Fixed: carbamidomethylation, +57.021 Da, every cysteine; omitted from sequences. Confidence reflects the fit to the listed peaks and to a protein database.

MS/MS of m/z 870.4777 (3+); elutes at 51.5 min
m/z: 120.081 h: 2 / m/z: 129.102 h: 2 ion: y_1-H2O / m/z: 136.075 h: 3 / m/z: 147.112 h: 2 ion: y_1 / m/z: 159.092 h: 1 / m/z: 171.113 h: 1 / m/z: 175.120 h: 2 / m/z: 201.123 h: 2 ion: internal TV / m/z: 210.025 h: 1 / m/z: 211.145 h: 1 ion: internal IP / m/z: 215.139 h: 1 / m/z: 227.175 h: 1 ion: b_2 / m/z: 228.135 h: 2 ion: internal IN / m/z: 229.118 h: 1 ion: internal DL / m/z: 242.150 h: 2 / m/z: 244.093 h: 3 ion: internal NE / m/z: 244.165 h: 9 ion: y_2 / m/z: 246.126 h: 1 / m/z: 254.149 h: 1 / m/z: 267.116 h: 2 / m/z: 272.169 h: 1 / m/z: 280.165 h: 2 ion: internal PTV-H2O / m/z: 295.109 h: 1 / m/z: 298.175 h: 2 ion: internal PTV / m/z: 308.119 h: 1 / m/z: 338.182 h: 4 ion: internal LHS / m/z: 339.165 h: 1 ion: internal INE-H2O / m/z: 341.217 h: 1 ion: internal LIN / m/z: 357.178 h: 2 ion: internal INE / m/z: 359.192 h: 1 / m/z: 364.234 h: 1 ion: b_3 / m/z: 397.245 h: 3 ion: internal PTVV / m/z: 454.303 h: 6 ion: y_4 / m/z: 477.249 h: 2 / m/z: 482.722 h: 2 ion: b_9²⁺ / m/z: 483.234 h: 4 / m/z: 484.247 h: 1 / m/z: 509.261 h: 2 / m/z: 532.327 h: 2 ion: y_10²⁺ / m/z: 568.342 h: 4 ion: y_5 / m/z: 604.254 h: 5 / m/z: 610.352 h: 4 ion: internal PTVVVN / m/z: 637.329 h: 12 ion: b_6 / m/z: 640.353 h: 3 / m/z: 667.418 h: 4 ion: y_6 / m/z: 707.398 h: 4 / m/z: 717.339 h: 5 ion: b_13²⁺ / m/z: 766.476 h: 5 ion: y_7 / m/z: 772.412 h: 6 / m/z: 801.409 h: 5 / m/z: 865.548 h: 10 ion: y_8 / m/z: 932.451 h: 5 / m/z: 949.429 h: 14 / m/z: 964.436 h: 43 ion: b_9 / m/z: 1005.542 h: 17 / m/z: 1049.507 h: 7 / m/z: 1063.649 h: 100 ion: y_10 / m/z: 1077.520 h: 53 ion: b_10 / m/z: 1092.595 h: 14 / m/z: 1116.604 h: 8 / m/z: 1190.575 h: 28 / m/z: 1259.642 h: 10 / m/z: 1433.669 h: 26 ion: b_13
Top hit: LLHSGEPDDLINEIPTVVVNPLPK
ID confidence: confident, 99%
Monoisotopic mass: 2608.4112 Da
Mass error: +0.0 ppm
Matched intensity: 67%
Bonds covered: 14 of 23
From protein: Hydroxyproline O-arabinosyltransferase-like domain-containing protein (PPAR00522_LOCUS507, A0A7S0UNF7)
Observed mass: 2608.411 Da
Residues whose order the peaks leave open: S4-E6, P7-D9, I11-E13, P15-T16, P21-L22

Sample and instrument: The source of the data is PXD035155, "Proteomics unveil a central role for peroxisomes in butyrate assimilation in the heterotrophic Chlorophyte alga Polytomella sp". Species of origin: Polytomella sp. SAG 198.80. Recorded for this sample: strain: SAG 198.80; material: cells; medium: HAP medium with acetate (1 gC/L); time: exponential growth phase. Cleavage enzyme: trypsin. Instrument: Q Exactive HF.